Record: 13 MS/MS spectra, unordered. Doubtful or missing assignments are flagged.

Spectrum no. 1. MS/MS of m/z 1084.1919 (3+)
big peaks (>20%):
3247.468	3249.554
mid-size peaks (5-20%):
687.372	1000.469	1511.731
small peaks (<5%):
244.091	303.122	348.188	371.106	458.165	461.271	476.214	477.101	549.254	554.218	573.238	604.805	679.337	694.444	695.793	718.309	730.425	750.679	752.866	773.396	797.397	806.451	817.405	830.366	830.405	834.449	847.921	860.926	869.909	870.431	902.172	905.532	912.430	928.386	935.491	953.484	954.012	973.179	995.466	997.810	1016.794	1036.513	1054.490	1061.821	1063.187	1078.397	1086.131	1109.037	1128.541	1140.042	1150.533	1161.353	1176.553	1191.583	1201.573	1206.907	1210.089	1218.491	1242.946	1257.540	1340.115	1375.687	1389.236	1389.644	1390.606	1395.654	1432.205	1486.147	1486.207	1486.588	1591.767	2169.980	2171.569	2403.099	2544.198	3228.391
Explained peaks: {"y3 +SNK": 348.188, "y4 +L": 461.271, "y6 +PE": 687.372, "y7 +F": 834.449, "y8 +T": 935.491, "y9 +T": 1036.513, "y13": 1511.731, "b6": 797.397, "b12²⁺": 752.866, "b13 +S": 1591.767, "b14²⁺ +F": 869.909, "y7-NH3": 817.405, "b14-H2O²⁺": 860.926, "b25-H2O²⁺": 1486.207, "precursor": 3249.554}
Sequence: FNVLHWHIVDDQSFPYQSTTFPELSNK at M+1
Probability: 60%

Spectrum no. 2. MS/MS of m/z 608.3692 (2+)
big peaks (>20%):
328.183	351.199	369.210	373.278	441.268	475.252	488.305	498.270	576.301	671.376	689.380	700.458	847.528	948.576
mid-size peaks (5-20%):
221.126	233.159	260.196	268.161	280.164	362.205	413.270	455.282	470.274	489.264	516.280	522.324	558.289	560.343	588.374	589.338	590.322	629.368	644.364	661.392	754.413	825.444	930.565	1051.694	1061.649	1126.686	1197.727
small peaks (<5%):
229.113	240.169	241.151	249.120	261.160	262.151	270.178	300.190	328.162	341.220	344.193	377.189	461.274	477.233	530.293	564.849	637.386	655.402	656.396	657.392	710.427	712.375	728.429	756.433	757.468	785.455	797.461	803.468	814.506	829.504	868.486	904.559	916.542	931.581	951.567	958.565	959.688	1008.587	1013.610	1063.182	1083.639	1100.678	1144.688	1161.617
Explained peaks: {"y2 +IK": 260.196, "y3 +L": 373.278, "y4 +D": 488.305, "y6 +LV": 700.458, "y7 +F": 847.528, "y8 +T": 948.576, "y9 +L": 1061.649, "b3 +[Delta:H(2)C(2)]-AGL": 268.161, "b4 +T": 369.210, "b5 +F": 516.280, "b6 +L": 629.368, "b7 +V": 728.429, "y7-H2O": 829.504, "y8-H2O": 930.565, "y9-H2O²⁺": 522.324, "y10-H2O": 1100.678, "b4-H2O": 351.199, "b5-H2O": 498.270, "b7-H2O": 710.427, "b8-H2O": 825.444, "a3": 240.169, "internal-TF-CO": 221.126, "internal-TF": 249.120, "internal-FL": 261.160, "internal-LVD": 328.183, "internal-LTF-H2O": 344.193, "internal-LTF": 362.205, "internal-LVDL": 441.268, "internal-TFLV": 461.274, "internal-FLVD": 475.252}
Sequence: [Delta:H(2)C(2)]-AGLTFLVDLIK
Probability: 65%

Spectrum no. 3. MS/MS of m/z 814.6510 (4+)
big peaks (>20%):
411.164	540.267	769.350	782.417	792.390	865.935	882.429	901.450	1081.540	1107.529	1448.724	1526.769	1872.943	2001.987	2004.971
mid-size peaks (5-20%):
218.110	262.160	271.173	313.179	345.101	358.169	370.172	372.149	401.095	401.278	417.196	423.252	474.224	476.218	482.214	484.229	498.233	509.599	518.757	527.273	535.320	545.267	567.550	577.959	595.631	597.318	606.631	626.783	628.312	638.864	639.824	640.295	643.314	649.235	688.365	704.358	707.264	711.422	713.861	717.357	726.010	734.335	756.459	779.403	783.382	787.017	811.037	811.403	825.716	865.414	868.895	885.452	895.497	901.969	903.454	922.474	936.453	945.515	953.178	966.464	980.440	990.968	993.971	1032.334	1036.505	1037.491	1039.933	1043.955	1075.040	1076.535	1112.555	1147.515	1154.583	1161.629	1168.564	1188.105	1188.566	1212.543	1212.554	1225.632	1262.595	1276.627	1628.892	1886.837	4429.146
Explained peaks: {"y6": 782.417, "y7 +L": 895.497, "y9 +EH": 1161.629, "y10 +N[Deamidated]": 1276.627, "y12 +HL": 1526.769, "y12³⁺": 509.599, "y14²⁺ +GF": 865.935, "y15²⁺ +A": 901.450, "y16 +A": 1872.943, "y17 +E": 2001.987, "y18²⁺ +F": 1075.040, "y26³⁺": 966.464, "b7": 640.295, "b8 +E": 769.350, "b9 +L": 882.429, "b11 +PG": 1036.505, "b11²⁺": 518.757, "b12 +A": 1107.529, "b18²⁺": 865.414, "y2-NH3": 271.173, "b12-H2O²⁺": 545.267, "a3": 218.110, "internal-GSHE": 411.164}
Sequence: SGTIGSHELPGAFEAAGFHLN[Deamidated]EHLYSMIIR
Probability: 95%
Error: -2.1 ppm
Share of listed intensity explained: 40%
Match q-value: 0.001

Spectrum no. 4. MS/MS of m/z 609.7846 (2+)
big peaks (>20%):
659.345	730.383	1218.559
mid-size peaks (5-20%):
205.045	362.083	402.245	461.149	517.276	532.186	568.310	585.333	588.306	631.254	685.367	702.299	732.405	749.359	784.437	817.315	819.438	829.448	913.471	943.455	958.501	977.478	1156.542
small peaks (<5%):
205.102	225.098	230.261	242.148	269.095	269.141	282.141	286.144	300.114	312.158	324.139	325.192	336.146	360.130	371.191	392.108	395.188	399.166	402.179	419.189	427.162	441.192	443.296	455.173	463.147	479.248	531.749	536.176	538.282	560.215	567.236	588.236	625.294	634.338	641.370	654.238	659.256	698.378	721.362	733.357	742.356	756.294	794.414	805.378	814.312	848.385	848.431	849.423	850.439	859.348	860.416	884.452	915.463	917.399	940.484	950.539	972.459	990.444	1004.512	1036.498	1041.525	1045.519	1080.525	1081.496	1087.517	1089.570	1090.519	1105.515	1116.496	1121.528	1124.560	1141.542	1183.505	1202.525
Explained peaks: -
Sequence: no confident match

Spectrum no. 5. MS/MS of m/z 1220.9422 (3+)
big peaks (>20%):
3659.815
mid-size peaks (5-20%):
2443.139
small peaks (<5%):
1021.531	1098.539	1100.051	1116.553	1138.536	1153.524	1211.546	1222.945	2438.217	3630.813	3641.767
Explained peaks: {"b11": 1153.524, "precursor": 3659.815}
Sequence: ALEGSFSSPNYPKPHPELAYC[Carbamidomethyl]VWHIQVGKGYK at M+1
Probability: 40%
Not ruled out: ALEGSFSSPNYPKPHPELAYC[Carbamidomethyl]VWHIQ[Deamidated]VGKGYK 10%

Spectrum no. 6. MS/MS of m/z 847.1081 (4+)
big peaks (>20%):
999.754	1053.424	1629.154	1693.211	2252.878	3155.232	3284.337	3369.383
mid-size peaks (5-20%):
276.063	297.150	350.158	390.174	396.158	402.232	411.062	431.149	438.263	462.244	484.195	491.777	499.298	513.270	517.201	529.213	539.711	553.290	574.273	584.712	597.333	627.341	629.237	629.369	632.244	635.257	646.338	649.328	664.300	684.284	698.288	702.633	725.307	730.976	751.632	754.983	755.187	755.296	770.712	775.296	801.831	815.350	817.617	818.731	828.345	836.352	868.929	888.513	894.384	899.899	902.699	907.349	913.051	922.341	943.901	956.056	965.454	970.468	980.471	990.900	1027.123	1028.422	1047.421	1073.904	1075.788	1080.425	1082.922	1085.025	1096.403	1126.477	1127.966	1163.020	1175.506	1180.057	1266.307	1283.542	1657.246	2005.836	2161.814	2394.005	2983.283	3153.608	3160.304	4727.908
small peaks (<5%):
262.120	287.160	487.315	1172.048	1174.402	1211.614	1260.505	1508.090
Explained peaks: {"y5": 664.300, "y7 +TE": 894.384, "y19": 2252.878, "y19³⁺": 751.632, "y22²⁺ +SII": 1283.542, "y27": 3284.337, "b3 +TKC[Carbamidomethyl]": 390.174, "b7": 907.349, "b27³⁺": 1080.425, "precursor²⁺": 1693.211}
Sequence: TKC[Carbamidomethyl]DEWSIISEGKIEC[Carbamidomethyl]ESAETTEDC[Carbamidomethyl]IEK + a calcium ion in place of two protons (+37.947 Da) (site open)
Probability: 30%

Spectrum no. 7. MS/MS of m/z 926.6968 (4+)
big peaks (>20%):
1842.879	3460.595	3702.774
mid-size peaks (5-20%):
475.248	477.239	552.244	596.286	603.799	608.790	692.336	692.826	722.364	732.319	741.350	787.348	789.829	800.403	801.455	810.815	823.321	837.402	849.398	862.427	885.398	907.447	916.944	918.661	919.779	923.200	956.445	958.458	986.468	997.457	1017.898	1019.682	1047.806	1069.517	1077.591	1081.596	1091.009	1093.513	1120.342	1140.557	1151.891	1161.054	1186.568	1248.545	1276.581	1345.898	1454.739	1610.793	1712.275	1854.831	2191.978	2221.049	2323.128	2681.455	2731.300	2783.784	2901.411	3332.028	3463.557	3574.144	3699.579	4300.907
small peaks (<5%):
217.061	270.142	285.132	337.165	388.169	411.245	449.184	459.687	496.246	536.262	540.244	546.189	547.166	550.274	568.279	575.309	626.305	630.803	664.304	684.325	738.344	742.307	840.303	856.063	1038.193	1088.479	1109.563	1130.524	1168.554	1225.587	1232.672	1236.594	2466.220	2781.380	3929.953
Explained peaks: {"y7": 885.398, "y8 +A": 956.445, "y9 +I": 1069.517, "y10 +A": 1140.557, "y19³⁺": 741.350, "y20²⁺ +V": 1161.054, "b9²⁺": 550.274, "b10 +H": 1236.594, "b11²⁺ +F": 692.336, "b13 +VQ": 1610.793, "b15 +TM": 1842.879, "b16²⁺ +Q[Deamidated]": 986.468, "b30³⁺": 1186.568, "y11-NH3²⁺": 630.803, "y21-H2O²⁺": 1225.587, "b8-H2O²⁺": 477.239, "b23-NH3": 2731.300, "internal-AQH": 337.165}
Sequence: KIDAFQHMQHFVQTMQ[Deamidated]QQAQHAIATEDQQHK
Probability: 60%
Not ruled out: KIDAFQHMQHFVQTMQQQAQ[Deamidated]HAIATEDQQHK 5%; KIDAFQHMQHFVQTMQQQ[Deamidated]AQHAIATEDQQHK 5%; KIDAFQHMQHFVQTMQQ[Deamidated]QAQHAIATEDQQHK 5%
These differ only in where the modification sits.

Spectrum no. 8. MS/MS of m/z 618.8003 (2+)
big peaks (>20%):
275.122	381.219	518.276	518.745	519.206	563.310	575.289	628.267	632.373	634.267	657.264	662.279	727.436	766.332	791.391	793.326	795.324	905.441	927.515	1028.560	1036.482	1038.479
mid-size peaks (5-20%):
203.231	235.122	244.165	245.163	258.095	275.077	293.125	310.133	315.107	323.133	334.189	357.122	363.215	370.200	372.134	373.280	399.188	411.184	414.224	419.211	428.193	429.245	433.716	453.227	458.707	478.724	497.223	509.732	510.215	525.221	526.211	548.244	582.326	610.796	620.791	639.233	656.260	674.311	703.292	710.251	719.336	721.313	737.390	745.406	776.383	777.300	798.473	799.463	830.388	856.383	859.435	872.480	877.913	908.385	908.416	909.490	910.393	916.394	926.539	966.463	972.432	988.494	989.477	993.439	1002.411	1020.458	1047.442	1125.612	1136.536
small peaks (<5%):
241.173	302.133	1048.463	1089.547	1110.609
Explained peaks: {"y2 +PK": 244.165, "y3 +H": 381.219, "y4 +H": 518.276, "y6 +C[Carbamidomethyl]L": 791.391, "y7 +N": 905.441, "y7²⁺": 453.227, "y8 +M": 1036.482, "y8²⁺": 518.745, "y9²⁺ +I": 575.289, "b6": 719.336, "b7 +H": 856.383, "b8 +H": 993.439, "b8²⁺": 497.223, "y3-H2O": 363.215, "b4-H2O": 428.193, "internal-C[Carbamidomethyl]LH": 411.184, "internal-IMNC[Carbamidomethyl]": 519.206, "internal-NC[Carbamidomethyl]LH": 525.221, "internal-C[Carbamidomethyl]LHH": 548.244}
Sequence: SIMNC[Carbamidomethyl]LHHPK
Probability: 99%
Error: -3.5 ppm
Share of listed intensity explained: 32%
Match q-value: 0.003

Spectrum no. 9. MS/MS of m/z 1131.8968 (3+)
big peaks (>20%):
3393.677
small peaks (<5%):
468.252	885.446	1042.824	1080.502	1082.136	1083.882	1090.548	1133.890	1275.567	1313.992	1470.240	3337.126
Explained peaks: {"y8": 885.446, "precursor": 3393.677}
Sequence: MAAAAGAAAAAAAEGEAPAEMGALLLEKEPRGAAER
Probability: 15%
Not ruled out: RVPDGLPSALEQLYLEHN[Deamidated]NVYTVPDSYFR 15%; RVPDGLPSALEQLYLEHNN[Deamidated]VYTVPDSYFR 10%; RVPDGLPSALEQ[Deamidated]LYLEHNNVYTVPDSYFR 5%

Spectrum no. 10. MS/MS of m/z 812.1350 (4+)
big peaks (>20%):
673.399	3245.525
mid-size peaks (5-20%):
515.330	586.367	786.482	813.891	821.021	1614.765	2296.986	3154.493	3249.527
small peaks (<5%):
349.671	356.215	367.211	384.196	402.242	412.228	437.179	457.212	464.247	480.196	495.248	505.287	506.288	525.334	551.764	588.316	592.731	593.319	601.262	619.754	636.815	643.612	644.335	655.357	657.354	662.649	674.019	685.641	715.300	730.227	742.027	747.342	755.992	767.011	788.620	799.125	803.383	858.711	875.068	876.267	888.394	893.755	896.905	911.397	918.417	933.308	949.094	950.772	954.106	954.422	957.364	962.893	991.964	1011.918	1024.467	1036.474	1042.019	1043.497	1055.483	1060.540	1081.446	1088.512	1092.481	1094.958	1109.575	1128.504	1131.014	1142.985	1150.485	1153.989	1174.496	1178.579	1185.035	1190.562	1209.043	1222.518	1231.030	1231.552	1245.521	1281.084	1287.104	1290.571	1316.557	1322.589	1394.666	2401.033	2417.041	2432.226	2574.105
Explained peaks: {"y3 +LNR": 402.242, "y4 +I": 515.330, "y5 +A": 586.367, "y6 +S": 673.399, "y7 +L": 786.482, "y9²⁺ +D[Cation:K]Y": 551.764, "y10 +E": 1231.552, "y23³⁺": 954.106, "b19": 2296.986, "b26³⁺": 1024.467, "b10-H2O": 1128.504, "precursor": 3245.525}
Sequence: VGTKC[Carbamidomethyl]C[Carbamidomethyl]TLPEDQRLPC[Carbamidomethyl]VEDYLSAILNR, carrying a potassium ion in place of a proton (+37.956 Da) at an undetermined site
Probability: 40%

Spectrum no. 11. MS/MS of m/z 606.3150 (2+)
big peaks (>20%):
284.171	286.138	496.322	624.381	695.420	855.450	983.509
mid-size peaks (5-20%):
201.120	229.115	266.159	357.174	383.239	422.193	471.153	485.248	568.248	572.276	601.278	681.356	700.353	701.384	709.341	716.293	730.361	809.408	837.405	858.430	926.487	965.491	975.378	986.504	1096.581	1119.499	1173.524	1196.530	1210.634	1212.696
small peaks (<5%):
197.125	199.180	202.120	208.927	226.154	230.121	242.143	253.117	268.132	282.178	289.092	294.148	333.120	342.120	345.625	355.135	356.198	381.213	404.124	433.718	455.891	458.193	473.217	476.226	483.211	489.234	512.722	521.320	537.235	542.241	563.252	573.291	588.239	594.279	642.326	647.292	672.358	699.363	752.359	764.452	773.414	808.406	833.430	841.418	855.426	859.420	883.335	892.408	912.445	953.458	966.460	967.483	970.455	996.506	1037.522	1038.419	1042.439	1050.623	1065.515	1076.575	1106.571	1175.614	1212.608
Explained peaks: {"y2 +HK": 284.171, "y3 +V": 383.239, "y4 +I": 496.322, "y5 +Q": 624.381, "y6 +A": 695.420, "y7 +C[Carbamidomethyl]": 855.450, "y8 +A": 926.487, "y9 +G": 983.509, "y10 +I": 1096.581, "b2 +DI": 229.115, "b3 +G": 286.138, "b4 +A": 357.174, "b6 +C[Carbamidomethyl]A": 588.239, "b7 +Q": 716.293, "b10 +IVH": 1065.515, "y2-H2O": 266.159, "b3-H2O": 268.132, "a2": 201.120, "a10": 1037.522, "internal-C[Carbamidomethyl]AQI": 473.217}
Sequence: DIGAC[Carbamidomethyl]AQIVHK
Probability: 99%
Error: +2.1 ppm
Share of listed intensity explained: 54%
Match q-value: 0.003

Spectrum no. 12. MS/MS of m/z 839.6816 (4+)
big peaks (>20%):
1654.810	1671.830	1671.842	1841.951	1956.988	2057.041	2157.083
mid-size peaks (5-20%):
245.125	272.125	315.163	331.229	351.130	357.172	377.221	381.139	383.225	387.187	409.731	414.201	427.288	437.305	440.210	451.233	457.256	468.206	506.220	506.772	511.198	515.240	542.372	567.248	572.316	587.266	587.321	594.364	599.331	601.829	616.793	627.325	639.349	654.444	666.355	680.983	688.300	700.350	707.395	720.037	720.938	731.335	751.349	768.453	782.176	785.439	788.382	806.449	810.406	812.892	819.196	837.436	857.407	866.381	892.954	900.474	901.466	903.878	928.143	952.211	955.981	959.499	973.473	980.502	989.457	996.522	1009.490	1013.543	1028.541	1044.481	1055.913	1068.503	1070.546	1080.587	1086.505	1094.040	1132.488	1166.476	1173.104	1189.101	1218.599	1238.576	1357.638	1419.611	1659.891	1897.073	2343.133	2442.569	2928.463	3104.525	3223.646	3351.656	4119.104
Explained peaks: {"y3 +LAK": 331.229, "y6 +LPL": 654.444, "y10": 1080.587, "y12²⁺ +HN": 666.355, "y15 +PNE": 1671.842, "y16²⁺ +L": 892.954, "y17 +G": 1841.951, "y18 +N[Deamidated]": 1956.988, "y19²⁺ +V": 1028.541, "y20 +T": 2157.083, "y21 +W": 2343.133, "b4": 427.288, "b7 +TEQ": 785.439, "b8 +D": 900.474, "b9 +L": 1013.543, "b29³⁺": 1070.546, "y15-NH3": 1654.810, "b9-NH3": 996.522, "internal-VN[Deamidated]G": 272.125}
Sequence: LSLLTEQDLWTVN[Deamidated]GLPNEHNSSDHLPLLAK
Probability: 95%
Error: -3.7 ppm
Share of listed intensity explained: 33%
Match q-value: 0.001

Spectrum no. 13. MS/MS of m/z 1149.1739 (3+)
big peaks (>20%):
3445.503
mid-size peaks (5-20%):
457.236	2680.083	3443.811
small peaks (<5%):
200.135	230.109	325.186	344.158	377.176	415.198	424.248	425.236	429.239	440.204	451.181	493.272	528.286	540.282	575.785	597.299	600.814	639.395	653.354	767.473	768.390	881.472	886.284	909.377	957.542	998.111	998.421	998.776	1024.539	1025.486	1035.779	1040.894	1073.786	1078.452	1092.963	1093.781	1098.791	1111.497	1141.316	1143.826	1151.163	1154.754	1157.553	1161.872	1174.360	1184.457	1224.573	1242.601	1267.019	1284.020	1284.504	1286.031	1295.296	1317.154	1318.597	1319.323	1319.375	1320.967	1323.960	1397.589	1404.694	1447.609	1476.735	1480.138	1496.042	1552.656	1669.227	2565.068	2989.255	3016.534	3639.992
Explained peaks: {"y18²⁺": 1040.894, "y23": 2565.068, "y24 +N[Deamidated]": 2680.083, "y27 +PVI": 2989.255, "b4": 457.236, "b6 +PV": 653.354, "b8 +IN[Deamidated]": 881.472, "b3-H2O": 325.186, "precursor": 3445.503}
Sequence: ITQNPVIN[Deamidated]GNVTLSDGHSNAEEDMEDDTSWR
Probability: 60%

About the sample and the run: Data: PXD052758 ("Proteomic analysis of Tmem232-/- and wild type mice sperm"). This sample is of Mus musculus origin. Enzyme: trypsin. Spectra were acquired on timsTOF Pro. The software merged each recognised isotope cluster into one peak at charge 1.